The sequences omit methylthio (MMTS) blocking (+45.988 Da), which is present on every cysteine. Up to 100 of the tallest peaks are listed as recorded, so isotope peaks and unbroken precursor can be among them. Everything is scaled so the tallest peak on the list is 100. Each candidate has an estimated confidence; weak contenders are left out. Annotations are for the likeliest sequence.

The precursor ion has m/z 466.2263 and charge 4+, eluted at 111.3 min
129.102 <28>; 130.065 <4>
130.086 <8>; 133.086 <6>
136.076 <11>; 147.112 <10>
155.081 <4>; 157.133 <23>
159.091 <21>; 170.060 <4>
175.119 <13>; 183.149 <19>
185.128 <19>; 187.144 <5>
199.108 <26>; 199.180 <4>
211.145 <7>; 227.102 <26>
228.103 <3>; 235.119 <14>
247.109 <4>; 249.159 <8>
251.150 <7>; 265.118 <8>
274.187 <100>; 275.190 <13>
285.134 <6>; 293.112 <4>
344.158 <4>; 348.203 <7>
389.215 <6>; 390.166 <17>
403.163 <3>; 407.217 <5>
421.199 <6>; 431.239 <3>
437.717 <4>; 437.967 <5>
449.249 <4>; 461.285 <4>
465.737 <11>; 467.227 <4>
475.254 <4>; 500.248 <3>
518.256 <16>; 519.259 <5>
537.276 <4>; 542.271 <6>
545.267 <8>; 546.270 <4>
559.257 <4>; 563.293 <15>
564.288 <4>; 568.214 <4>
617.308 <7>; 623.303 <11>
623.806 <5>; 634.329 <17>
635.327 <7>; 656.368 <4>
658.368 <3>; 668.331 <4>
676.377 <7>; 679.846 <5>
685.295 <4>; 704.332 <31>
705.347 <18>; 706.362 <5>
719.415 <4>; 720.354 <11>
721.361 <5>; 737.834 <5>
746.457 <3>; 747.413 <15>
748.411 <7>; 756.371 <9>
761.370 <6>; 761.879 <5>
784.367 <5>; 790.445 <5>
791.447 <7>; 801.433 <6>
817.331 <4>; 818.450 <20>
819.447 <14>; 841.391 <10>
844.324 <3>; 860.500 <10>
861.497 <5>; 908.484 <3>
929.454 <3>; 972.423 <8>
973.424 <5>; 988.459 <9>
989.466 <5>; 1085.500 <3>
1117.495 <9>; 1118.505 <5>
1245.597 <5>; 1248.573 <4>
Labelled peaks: {"274.19": "y2", "704.33": "y5", "159.09": "Imm-W", "390.17": "internal PEY", "518.26": "y4", "175.12": "y1", "275.19": "y2 13C", "623.30": "y9 2+", "136.08": "Imm-Y", "841.39": "y6", "988.46": "y7", "1117.50": "y8", "761.37": "y11 2+", "542.27": "internal KEFH", "389.22": "y3", "421.20": "y6 2+", "1118.51": "y8 13C", "989.47": "y7 13C", "623.81": "y9 2+ 13C", "519.26": "y4 13C", "1245.60": "y9", "761.88": "y11 2+ 13C", "679.85": "y10 2+", "568.21": "internal HWED", "559.26": "y8 2+", "437.72": "b8 2+", "344.16": "y5-NH3 2+", "500.25": "y4-H2O"}
Call: GGPEYIKEFHWEDVR
Posterior probability: 0.99
Modified residues: none
Chemical formula: C86H120N22O25
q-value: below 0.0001
From protein: ATP-dependent 6-phosphofructokinase subunit beta (PFK2, P16862)
Position in protein: 242-256
Taxon: Saccharomyces cerevisiae
Precursor neutral mass: 1860.876 Da

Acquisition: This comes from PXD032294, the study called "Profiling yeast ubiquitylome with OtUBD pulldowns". The sample is from Saccharomyces cerevisiae. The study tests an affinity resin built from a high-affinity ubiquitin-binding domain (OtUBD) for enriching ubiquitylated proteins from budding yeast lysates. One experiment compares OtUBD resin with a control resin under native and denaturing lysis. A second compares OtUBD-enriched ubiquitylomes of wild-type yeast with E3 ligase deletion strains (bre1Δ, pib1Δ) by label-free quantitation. Recorded for this sample: material: whole cell lysate, affinity pulldown eluate; medium: YPD; time: mid-exponential phase. Digestion was done with trypsin. The measurements were made on Q Exactive.